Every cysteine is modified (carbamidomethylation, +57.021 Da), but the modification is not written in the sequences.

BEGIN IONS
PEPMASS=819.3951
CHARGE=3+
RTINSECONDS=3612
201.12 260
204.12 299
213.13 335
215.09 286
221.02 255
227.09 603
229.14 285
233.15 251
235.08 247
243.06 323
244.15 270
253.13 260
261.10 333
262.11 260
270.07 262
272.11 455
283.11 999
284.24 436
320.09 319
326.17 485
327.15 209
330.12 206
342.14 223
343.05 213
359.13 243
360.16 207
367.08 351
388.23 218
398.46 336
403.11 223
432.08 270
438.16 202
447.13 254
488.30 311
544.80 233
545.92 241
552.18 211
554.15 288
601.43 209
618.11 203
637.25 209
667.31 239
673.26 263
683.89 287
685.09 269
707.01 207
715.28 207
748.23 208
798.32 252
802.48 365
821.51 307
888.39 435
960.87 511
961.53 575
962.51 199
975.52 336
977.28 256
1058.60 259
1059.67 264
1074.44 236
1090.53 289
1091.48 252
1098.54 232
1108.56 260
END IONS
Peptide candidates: {"YFPEPDLVELYIDDEWKER": 0.90}
Mods: none | Calculated monoisotopic mass: 2455.1584 Da | Mass error: +2.1 ppm | Explained intensity: 19% | Bonds covered: 3 of 18 | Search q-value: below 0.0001 | Source protein: Aspartyl/glutamyl-tRNA(Asn/Gln) amidotransferase subunit B (gatB, O30509) | Protein's organism: Bacillus subtilis | Order not shown by the fragments: Y1-E4, P5-V8, E9-I12, D13-R19
Peak annotations: 283.11 is a2+ | 961.53 is b8+ | 960.87 is y15++ | 1090.53 is y8+ or b9+ | 977.28 is y7+ | 798.32 is y12++ or b13++ | 545.92 is b9++ or y8++ | 748.23 is y11++ | 962.51 is b8+ M+1

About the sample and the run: Derived from Bacillus subtilis subsp. subtilis NCIB 3610 = ATCC 6051 = DSM 10. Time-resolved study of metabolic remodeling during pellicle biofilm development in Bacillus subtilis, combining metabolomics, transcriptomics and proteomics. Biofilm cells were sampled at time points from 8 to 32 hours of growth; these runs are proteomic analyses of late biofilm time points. The protease here was trypsin. Fragmentation was done with HCD. Low-resolution MS/MS; allow 0.5 m/z on fragment masses.